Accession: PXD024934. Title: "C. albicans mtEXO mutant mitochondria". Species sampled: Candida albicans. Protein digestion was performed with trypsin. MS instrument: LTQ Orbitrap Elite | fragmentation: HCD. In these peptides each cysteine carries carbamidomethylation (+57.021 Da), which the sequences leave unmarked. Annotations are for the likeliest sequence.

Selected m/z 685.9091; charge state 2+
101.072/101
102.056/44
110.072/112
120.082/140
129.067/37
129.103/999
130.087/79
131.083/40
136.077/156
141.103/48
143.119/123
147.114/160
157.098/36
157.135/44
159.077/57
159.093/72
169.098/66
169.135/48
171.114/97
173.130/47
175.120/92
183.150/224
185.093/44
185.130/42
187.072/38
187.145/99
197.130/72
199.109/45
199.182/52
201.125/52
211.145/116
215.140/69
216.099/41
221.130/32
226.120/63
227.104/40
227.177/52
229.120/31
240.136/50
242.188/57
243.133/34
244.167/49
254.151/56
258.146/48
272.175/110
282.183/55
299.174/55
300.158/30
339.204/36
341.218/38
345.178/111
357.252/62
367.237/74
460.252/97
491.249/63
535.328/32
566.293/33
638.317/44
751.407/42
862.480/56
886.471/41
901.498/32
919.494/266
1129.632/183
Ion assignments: 101.072 = Q immonium | 102.056 = E immonium | 120.082 = F immonium | 129.103 = y1-H2O | 130.087 = y1-NH3 | 147.114 = y1 | 242.188 = b2 | 258.146 = y2-NH3 | 282.183 = internal-LPA | 460.252 = y8 2+ | 491.249 = y4 | 638.317 = y5 | 751.407 = y6 | 919.494 = y8 | 1129.632 = y10
Putative peptide: IKPLPALFSEQK (0.99)
Modified residues: none | Chemical formula: C65H107N15O17 | Error: +4.9 ppm | Share of listed intensity explained: 44% | Backbone bonds with an ion: 6 of 11 | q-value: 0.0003 | Protein match: Transcription elongation factor SPT5 (SPT5, Q5ALX3) | Position in protein: 364-375 | Species: Candida albicans | Neutral mass: 1369.804 Da | Stretches of unproven order: I1-K2, P3-L4, P5-A6, S9-Q11